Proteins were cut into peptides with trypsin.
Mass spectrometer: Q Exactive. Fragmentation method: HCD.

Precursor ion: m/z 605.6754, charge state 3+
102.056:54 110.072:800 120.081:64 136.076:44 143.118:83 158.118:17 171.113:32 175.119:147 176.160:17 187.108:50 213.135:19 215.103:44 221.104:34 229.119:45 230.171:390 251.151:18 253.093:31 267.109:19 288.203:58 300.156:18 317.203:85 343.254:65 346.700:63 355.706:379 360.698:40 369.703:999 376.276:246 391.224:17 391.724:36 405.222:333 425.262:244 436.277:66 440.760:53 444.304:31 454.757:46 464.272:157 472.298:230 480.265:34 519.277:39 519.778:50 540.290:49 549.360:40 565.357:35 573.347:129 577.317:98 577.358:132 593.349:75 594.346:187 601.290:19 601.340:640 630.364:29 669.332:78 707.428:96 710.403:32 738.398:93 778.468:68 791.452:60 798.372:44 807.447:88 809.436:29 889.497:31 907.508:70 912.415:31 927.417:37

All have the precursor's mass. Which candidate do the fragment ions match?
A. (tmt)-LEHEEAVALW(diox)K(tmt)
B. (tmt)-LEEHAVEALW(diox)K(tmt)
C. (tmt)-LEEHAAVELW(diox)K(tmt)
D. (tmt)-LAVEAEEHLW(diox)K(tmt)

Best fit: B
Match counts for b and y ions: 9 for A, 14 for B, 10 for C and 4 for D.

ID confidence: 0.90
Peak assignments:
ion	m/z
imm E	102.056
imm H	110.072
int(AV-CO)	143.118
int(AV)	171.113
int(VE)	229.119
whole tag	230.171
int(EH)	267.109
int(AVE)	300.156
b1	343.254
b4-H2O(2+)	360.698
b4(2+)	369.703
y1	376.276
b5(2+)	405.222
a2	444.304
b6(2+)	454.757
b2	472.298
b7(2+)	519.277
b7(2+)+i	519.778
a3	573.347
y2-NH3	577.317
y2	594.346
b3	601.340
y3	707.428
a4	710.403
b4	738.398
y4	778.468
b5	809.436
y5-H2O	889.497
y5	907.508